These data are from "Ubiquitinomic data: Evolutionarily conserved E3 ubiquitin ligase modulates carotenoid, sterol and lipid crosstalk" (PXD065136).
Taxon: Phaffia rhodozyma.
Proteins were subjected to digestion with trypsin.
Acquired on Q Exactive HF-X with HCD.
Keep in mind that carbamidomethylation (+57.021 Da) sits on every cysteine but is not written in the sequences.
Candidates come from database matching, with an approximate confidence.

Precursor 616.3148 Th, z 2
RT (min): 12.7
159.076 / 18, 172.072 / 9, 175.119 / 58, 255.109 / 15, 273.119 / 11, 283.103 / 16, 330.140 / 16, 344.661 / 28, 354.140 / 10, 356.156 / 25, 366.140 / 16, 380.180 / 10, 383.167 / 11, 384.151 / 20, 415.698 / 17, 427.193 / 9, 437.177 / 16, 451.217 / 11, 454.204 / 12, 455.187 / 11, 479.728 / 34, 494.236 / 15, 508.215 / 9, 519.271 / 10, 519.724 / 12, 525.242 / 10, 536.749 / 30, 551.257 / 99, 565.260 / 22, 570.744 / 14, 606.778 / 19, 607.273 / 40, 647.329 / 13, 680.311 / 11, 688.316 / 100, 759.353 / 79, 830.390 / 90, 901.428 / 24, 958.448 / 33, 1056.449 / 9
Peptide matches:
#1 AAAEK[+114.0429]QAICR (90%)
PTMs: a diglycine remnant of ubiquitin on K5
Molecular formula: C49H86N18O17S
Calculated mass: 1230.6139 Da
Mass error: +0.9 ppm
Share of listed intensity explained: 8%
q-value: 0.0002
Residues the ladder does not order: A1-K5, A7-C9
Peak labels: {"175.119": "y1", "519.271": "y4", "647.329": "y5"}
Likely also present: TGNGAAAHGGFDR (2+), giving b2 159.076, b3 273.119, b4 330.140, y4 494.236, y5 551.257, b8 680.311, y6 688.316, y7 759.353, y8 830.390, y9 901.428, y10 958.448, b12 1056.449